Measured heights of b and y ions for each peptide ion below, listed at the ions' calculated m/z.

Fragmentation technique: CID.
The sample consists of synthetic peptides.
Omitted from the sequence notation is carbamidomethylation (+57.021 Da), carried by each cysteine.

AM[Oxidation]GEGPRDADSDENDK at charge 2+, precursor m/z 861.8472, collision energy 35
262.140 1 y2
376.183 4 y3
405.144 4 b4
447.178 1 y8^2
505.225 61 y4
559.218 7 b6
609.738 3 b12^2
620.252 1 y5
659.779 47 y12^2
707.284 131 y6
715.319 8 b7
724.300 4 y13^2
731.281 2 b14^2
752.811 39 y14^2
788.794 33 b15^2
822.311 19 y7
826.329 9 y15^2
830.346 999 b8
893.348 43 y8
901.383 2 b9
1008.375 7 y9
1016.410 91 b10
1103.442 5 b11
1218.469 48 b12
1261.529 2 y11
1318.551 11 y12
1347.512 18 b13
1447.593 1 y13
1461.555 13 b14
1504.615 3 y14
1576.582 23 b15

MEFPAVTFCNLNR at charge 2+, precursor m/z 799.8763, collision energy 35
261.090 124 b2
289.162 46 y2
402.246 48 y3
408.159 206 b3
412.198 16 y6^2
462.721 21 y7^2
505.212 62 b4
512.256 49 y8^2
516.289 166 y4
576.249 116 b5
596.301 778 y10^2
669.835 999 y11^2
675.317 365 b6
676.320 299 y5
776.365 287 b7
823.388 276 y6
923.433 131 b8
924.436 904 y7
1023.504 224 y8
1083.464 43 b9
1094.541 120 y9
1191.594 790 y10
1197.507 28 b10
1310.591 65 b11
1338.662 133 y11
1424.634 64 b12
1467.705 6 y12

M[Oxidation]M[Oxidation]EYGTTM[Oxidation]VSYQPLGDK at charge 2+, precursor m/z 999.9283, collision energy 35
295.078 48 b2
319.161 73 y3
424.121 98 b3
432.245 36 y4
454.230 3 y8^2
529.298 916 y5
577.282 12 y10^2
587.184 195 b4
644.205 54 b5
657.357 202 y6
678.329 12 y12^2
706.840 37 y13^2
745.253 88 b6
788.372 45 y14^2
820.420 257 y7
846.301 79 b7
907.452 999 y8
1006.520 213 y9
1092.405 339 b9
1153.556 258 y10
1179.437 87 b10
1254.604 328 y11
1342.500 184 b11
1355.651 179 y12
1412.673 519 y13
1470.559 595 b12
1567.611 19 b13
1575.736 255 y14
1680.695 115 b14
1704.779 110 y15
1737.717 27 b15
1851.814 22 y16
1852.744 44 b16

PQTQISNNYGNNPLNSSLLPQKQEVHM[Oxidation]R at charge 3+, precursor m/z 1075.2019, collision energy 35
322.154 9 y2
327.166 21 b3
344.166 4 y5^2
408.195 3 y6^2
455.225 70 b4
459.213 28 y3
472.243 22 y7^2
536.272 8 y8^2
558.282 42 y4
568.309 111 b5
584.798 287 y9^2
641.340 79 y10^2
655.341 21 b6
687.324 48 y5
697.882 32 y11^2
741.398 39 y12^2
769.384 38 b7
784.914 60 y13^2
815.383 65 y6
841.936 81 y14^2
883.427 37 b8
898.478 17 y15^2
943.478 40 y7
947.004 303 y16^2
1004.026 170 y17^2
1046.490 102 b9
1061.047 54 y18^2
1089.558 161 y19^2
1168.589 383 y9
1171.089 156 y20^2
1217.555 73 b11
1228.111 164 y21^2
1269.141 24 b23^2
1281.673 67 y10
1285.132 255 y22^2
1328.648 999 y23^2
1331.597 119 b12
1333.662 55 b24^2
1383.196 22 b25^2
1385.190 309 y24^2
1394.757 33 y11
1449.220 136 y25^2
1451.726 35 b26^2
1481.789 25 y12
1499.744 633 y26^2
1541.734 19 b14
1563.773 21 y27^2
1568.821 29 y13
1655.777 18 b15
1682.864 17 y14
1742.809 6 b16
1829.841 5 b17
1893.001 11 y16
1942.925 13 b18

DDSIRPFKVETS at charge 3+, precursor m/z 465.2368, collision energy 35
207.098 15 y2
231.061 260 b2
282.155 6 y5^2
294.143 33 b5^2
318.093 42 b3
336.140 10 y3
342.669 30 b6^2
404.216 171 y7^2
416.203 29 b7^2
435.209 52 y4
480.251 6 b8^2
482.267 211 y8^2
529.785 23 b9^2
538.809 319 y9^2
563.304 28 y5
582.325 999 y10^2
587.278 74 b5
594.306 85 b10^2
639.838 35 y11^2
644.830 542 b11^2
684.331 11 b6
710.372 48 y6
807.425 55 y7
831.400 12 b7
959.495 1 b8
1058.563 1 b9

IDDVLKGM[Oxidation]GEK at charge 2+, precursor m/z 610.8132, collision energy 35
229.118 43 b2
269.121 6 y5^2
276.155 17 y2
333.168 39 y6^2
333.177 39 y3
344.145 228 b3
371.211 7 b7^2
389.710 32 y7^2
439.244 115 y8^2
443.214 188 b4
473.239 112 b9^2
480.212 66 y4
496.758 999 y9^2
537.234 420 y5
554.271 316 y10^2
556.298 129 b5
665.329 323 y6
684.393 30 b6
741.414 18 b7
778.413 380 y7
877.481 98 y8
888.450 22 b8
945.471 38 b9
992.508 78 y9
1074.514 112 b10
1107.535 32 y10

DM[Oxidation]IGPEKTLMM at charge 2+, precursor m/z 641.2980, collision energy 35
263.070 153 b2
281.099 340 y2
312.166 18 y5^2
376.154 92 b3
394.183 38 y3
394.186 38 b7^2
425.214 13 y7^2
433.175 90 b4
444.710 16 b8^2
453.725 57 y8^2
495.231 50 y4
501.252 150 b9^2
510.267 144 y9^2
530.228 22 b5
566.772 999 b10^2
623.326 380 y5
659.271 77 b6
752.368 18 y6
787.365 98 b7
849.421 247 y7
888.413 114 b8
906.442 299 y8
1001.497 923 b9
1019.526 195 y9
1132.538 369 b10

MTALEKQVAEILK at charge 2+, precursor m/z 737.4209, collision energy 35
233.095 40 b2
260.197 399 y2
304.133 122 b3
373.281 460 y3
400.747 52 y7^2
401.710 19 b7^2
417.217 100 b4
451.244 55 b8^2
464.795 47 y8^2
486.763 182 b9^2
502.324 245 y4
529.316 66 y9^2
546.259 234 b5
551.284 459 b10^2
573.361 424 y5
585.858 299 y10^2
607.826 334 b11^2
621.377 999 y11^2
664.368 156 b12^2
672.429 824 y6
674.354 153 b6
800.488 760 y7
802.413 228 b7
901.481 211 b8
928.583 909 y8
972.518 186 b9
1057.625 876 y9
1101.561 801 b10
1170.709 183 y10
1214.645 850 b11
1241.746 175 y11
1327.729 428 b12

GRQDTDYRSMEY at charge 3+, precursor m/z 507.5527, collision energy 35
182.081 113 y1
214.130 1 b2
229.111 2 b4^2
279.635 8 b5^2
311.124 16 y2
337.149 21 b6^2
342.188 1 b3
343.152 2 y5^2
418.680 10 b7^2
424.684 12 y6^2
442.164 4 y3
457.215 3 b4
482.197 6 y7^2
496.731 44 b8^2
529.196 11 y4
532.721 1 y8^2
540.247 7 b9^2
558.263 3 b5
605.767 142 b10^2
670.288 999 b11^2
673.290 11 b6
685.297 6 y5
732.315 1 y11^2
836.353 1 b7
848.361 8 y6
963.388 2 y7
1079.486 1 b9